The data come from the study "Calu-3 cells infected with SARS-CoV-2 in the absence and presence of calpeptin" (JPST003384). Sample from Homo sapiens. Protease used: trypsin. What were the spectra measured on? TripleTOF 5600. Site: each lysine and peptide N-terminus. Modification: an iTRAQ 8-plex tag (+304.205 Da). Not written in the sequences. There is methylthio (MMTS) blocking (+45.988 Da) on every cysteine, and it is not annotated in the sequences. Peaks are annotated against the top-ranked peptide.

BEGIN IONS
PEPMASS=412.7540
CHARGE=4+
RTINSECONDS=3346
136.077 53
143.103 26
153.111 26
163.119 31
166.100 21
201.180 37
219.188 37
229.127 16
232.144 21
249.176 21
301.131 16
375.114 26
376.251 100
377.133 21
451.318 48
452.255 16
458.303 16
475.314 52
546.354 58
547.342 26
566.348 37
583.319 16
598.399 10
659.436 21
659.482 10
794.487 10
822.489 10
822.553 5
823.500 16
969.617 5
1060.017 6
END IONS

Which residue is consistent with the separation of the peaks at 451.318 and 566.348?
Delta = 115.030; match: aspartate (D) (residue mass 115.027).

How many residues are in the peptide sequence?
Number of residues: 9.

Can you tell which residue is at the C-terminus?
The residue is lysine (K).

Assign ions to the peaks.
136.08	imm. Y
376.25	b1
451.32	y1
475.31	b2
546.35	b3
566.35	y2
659.44	b4
822.49	b5

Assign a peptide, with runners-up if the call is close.
AVALYFIDK - secure

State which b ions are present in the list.
b1, b2, b3, b4 and b5.